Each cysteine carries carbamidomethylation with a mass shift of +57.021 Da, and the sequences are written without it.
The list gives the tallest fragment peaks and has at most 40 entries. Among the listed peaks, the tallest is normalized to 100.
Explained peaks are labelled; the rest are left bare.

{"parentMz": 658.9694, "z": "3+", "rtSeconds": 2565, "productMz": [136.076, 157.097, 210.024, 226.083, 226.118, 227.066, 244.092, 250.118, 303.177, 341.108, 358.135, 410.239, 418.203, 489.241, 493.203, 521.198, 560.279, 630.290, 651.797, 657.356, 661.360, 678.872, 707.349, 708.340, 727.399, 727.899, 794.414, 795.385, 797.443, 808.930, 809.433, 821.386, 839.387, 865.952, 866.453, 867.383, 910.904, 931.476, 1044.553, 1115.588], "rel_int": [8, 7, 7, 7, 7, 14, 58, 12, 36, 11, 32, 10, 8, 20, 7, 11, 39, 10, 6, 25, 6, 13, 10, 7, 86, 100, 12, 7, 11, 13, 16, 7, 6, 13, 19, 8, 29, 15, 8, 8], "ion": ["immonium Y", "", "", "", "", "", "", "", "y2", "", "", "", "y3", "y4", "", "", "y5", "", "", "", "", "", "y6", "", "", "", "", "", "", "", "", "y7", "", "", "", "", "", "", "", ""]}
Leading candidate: FP(ox)YTTQTQGNNFAADQR - very low
Precursor neutral mass: 1973.886 Da

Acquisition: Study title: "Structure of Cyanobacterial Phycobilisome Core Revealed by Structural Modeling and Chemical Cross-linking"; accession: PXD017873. The specimen is from Synechocystis sp. PCC 6803 substr. GT-S. Experimental condition: treatment: BS3 chemical cross-linking. Proteolysis: trypsin. Data acquired on Q Exactive HF.